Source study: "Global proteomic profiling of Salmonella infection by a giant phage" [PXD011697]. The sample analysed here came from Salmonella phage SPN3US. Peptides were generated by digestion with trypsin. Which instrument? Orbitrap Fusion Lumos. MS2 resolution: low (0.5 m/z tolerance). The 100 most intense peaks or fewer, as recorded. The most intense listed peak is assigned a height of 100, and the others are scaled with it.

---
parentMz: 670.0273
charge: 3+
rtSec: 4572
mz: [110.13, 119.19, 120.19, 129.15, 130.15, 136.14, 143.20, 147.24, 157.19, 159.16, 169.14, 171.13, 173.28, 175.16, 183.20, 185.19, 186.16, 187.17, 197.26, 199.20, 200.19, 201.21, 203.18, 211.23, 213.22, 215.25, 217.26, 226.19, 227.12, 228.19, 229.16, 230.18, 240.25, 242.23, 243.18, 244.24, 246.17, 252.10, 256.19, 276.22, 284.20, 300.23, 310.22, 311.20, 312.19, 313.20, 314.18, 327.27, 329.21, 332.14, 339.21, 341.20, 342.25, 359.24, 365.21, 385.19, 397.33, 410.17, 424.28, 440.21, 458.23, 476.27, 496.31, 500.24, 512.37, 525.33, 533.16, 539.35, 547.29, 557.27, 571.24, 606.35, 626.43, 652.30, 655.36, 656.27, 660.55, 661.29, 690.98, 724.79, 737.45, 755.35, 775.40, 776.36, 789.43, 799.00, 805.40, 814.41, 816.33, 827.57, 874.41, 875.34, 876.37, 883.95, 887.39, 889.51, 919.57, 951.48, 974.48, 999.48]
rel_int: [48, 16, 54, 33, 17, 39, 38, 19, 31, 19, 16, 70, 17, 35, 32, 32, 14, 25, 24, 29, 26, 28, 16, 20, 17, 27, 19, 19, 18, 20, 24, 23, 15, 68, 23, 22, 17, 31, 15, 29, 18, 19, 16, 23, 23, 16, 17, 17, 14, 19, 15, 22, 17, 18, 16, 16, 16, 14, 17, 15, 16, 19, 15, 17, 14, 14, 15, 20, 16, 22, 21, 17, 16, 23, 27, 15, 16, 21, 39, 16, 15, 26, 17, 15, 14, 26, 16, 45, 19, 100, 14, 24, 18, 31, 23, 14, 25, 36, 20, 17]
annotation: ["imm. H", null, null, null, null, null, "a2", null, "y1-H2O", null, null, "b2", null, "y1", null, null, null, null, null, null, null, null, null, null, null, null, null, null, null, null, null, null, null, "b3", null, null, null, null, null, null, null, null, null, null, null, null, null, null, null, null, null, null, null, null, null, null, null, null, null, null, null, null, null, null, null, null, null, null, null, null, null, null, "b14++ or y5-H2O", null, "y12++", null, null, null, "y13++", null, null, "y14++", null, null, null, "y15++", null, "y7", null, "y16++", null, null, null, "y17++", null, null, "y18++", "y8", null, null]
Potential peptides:
1) VAALGSEAGGMLHGLQVLER 99%
Error: +1.5 ppm; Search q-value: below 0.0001; Neutral mass: 2007.060 Da; Stretches of unproven order: V1-A2, G9-L12, G14-E19